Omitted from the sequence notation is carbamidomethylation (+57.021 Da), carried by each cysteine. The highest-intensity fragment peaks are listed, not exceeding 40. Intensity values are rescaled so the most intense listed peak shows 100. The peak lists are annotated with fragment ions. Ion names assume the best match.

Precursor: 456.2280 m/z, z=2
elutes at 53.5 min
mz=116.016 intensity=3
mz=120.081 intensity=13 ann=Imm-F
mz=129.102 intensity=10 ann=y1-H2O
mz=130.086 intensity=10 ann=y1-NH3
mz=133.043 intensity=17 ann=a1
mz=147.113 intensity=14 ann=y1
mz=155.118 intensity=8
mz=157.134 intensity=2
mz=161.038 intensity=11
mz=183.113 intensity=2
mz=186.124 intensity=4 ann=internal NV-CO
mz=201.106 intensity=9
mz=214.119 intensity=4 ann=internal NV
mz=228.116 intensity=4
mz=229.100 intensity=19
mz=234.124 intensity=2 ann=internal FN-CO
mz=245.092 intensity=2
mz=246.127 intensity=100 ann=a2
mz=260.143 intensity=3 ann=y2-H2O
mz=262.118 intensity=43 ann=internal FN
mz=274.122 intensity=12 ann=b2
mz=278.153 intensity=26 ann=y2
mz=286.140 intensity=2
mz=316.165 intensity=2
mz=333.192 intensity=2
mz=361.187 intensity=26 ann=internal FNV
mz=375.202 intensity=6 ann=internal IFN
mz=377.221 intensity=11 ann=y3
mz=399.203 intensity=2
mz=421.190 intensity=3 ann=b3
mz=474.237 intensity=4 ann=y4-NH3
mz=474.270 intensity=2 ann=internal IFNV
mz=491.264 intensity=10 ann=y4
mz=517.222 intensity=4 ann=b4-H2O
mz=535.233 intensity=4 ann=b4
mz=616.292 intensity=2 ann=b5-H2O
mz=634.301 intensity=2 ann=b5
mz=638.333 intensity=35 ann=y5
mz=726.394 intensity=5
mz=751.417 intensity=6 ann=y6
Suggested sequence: CIFNVMK (0.99)
Elemental formula: C40H66N10O10S2 | Error: +1.1 ppm | Bond coverage: 6 of 6 | Order not fixed by the main ion series: none

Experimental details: The sample derives from Homo sapiens. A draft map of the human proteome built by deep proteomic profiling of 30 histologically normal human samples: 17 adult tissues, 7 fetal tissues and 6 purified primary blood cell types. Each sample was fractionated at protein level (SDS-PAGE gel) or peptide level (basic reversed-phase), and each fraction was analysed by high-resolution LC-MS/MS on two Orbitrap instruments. Recorded for this sample: clinical group: histologically normal; time: adult; material: retina; extract: basic reversed-phase peptide fractionation; method: basic reversed-phase fractionation, LTQ Orbitrap Elite; fraction: 23. Protein cleavage by trypsin. The fragments were produced by HCD.